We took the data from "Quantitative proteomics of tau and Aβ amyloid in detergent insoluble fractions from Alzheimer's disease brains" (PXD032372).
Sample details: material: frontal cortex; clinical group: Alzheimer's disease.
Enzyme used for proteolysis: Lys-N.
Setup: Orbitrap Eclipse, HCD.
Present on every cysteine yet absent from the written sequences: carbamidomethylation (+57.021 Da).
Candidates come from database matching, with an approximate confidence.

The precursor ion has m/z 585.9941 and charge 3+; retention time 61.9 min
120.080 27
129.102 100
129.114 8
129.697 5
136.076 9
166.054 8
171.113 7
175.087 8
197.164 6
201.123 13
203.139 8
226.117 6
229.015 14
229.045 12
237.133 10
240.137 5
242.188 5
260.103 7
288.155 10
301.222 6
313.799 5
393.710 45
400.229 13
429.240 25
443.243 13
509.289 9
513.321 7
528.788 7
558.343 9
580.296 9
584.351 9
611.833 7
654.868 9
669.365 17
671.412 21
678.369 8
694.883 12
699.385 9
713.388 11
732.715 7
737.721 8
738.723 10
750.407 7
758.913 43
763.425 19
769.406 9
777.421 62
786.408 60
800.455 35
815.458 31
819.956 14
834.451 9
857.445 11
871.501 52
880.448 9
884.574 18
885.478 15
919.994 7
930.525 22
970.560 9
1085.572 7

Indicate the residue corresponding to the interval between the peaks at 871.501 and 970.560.
The difference is 99.059, which corresponds to valine (V), residue mass 99.068.

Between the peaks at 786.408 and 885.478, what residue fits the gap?
The gap is 99.070, which matches valine (V), residue mass 99.068.

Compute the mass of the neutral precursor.
Neutral mass: 1754.960 Da; formula: (m/z − 1.00728) × 3.

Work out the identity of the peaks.
y2 +LA (203.139), y5 +RAQ (558.343), y6 +L (671.412), y7 +E (800.455), y8 +A (871.501), y9 +V (970.560), b5 (584.351), b7 +SD (786.408), b7++ (393.710), b8 +V (885.478), b8++ (443.243), b10 +AE (1085.572), b13++ +LRA (713.388), b14++ +Q (777.421), b12-NH3++ (669.365), R immonium (129.114)

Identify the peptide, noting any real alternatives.
KRGLESDVAELRAQLA (prob. 0.99)

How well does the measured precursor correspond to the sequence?
The calculated m/z is 585.9952, so the error is -1.9 ppm.

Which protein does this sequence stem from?
Lamin-B2 (LMNB2, Q03252), residues 170 to 185.

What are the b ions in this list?
b5, b7, b8, b10, b13 and b14.